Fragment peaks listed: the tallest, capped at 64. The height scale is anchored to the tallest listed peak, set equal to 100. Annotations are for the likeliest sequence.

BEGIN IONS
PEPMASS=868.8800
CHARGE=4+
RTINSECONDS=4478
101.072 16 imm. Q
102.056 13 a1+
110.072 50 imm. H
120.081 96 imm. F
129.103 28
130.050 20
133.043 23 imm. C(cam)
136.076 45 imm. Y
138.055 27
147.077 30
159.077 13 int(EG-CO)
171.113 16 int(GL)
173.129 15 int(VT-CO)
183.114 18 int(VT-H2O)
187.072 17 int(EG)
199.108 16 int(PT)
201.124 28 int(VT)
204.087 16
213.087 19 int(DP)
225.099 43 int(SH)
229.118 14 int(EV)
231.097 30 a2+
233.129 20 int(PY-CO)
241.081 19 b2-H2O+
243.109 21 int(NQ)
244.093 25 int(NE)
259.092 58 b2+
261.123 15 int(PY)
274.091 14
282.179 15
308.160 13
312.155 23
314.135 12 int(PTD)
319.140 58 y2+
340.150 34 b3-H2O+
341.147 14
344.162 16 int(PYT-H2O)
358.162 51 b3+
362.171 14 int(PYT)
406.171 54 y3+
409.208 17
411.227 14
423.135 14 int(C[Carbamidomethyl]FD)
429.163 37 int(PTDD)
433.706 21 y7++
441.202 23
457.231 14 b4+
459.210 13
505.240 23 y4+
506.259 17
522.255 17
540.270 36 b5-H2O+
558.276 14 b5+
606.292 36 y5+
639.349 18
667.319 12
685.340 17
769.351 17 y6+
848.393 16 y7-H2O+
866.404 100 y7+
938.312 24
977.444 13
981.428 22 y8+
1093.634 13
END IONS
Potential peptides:
1) EEVVTVGNSVNEGLNQPTDDSC[Carbamidomethyl]FDPYTVSHY [0.90]
PTMs: carbamidomethylation on C22
Chemical formula: C148H218N38O57S
Species: Homo sapiens
Precursor neutral mass: 3471.491 Da

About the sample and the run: The sample under study is from Homo sapiens. Sample details: material: cell culture supernatant; extract: secreted protein fraction; treatment: interleukin 1-beta; method: data-dependent LC-MS/MS, Q Exactive, label-free. Precursor fragmentation: HCD.